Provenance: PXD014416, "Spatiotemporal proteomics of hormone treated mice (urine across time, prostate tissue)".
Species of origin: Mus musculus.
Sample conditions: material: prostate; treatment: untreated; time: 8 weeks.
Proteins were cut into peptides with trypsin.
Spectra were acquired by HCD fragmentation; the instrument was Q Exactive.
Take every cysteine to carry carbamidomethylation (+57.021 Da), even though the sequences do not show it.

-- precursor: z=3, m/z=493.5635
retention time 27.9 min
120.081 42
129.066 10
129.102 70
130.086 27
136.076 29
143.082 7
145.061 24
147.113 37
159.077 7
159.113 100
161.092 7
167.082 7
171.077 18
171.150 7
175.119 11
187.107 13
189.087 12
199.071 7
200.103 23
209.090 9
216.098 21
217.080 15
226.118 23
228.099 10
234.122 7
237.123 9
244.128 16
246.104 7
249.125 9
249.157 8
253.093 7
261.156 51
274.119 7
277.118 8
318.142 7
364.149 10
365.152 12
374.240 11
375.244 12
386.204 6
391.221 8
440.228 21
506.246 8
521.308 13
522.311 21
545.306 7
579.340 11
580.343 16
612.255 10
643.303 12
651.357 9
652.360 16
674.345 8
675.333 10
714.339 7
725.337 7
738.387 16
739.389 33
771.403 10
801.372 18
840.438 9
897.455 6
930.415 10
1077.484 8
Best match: SVTNFESAHDTE(+14.02)K
Match probability: 85%
Next best: other, probability 15%
Chemical formula: C62H95N17O25
Theoretical neutral mass: 1477.6685 Da
Explained intensity: 36%
Bond coverage: 9 of 12
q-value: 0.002
Assigned peaks:
159.113  a2
129.102  y1-H2O
120.081  imm F
147.113  y1
130.086  y1-NH3
801.372  y7
187.107  b2
643.303  y5
930.415  y8
364.149  int FES
506.246  y4
391.221  y3
1077.484  y9
714.339  y6